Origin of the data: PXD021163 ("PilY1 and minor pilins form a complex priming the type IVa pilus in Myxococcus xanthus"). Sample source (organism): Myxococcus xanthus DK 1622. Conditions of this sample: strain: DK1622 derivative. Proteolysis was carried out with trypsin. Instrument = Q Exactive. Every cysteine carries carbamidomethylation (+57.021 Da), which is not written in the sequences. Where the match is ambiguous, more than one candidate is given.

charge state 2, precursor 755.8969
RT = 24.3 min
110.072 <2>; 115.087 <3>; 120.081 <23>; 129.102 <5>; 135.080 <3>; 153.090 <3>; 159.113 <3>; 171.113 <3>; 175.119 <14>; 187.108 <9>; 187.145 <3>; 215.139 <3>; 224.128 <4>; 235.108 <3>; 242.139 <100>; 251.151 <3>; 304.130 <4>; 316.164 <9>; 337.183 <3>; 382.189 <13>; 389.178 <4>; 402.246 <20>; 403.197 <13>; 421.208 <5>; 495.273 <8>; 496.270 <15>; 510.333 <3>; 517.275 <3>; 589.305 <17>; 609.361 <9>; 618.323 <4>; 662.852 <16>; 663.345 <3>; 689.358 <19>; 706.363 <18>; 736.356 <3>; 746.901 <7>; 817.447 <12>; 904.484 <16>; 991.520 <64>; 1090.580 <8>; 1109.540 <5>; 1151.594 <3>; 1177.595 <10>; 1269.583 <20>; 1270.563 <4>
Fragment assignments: y1 +R (175.119), y4 +GGL (402.246), y5 +D (517.275), y6 +T (618.323), y7 +A (689.358), y8 +K (817.447), y9 +S (904.484), y10 +S (991.520), y10(2+) (496.270), y11 +V (1090.580), y12 +S (1177.595), y12(2+) (589.305), y13(2+) +F (662.852), y14(2+) +S (706.363), b2 +VS (187.108), b4 +FS (421.208), b11 (1109.540), b3-18 (316.164), b4-18 (403.197), a2 (159.113), p-18(2+) (746.901), int(GL) (171.113), int(SF) (235.108), Imm-F (120.081)
Proposed sequence: VSFSVSSKATDGGLR (confident, 99%)
PTMs: none | Calculated monoisotopic mass: 1509.7787 Da | Mass error: +0.3 ppm | Explained intensity: 61% | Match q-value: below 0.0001 | Protein match: Lipoprotein (MXAN_7199, Q1CWB1) | Taxon: Myxococcus xanthus | Residues whose order the peaks leave open: G12-L14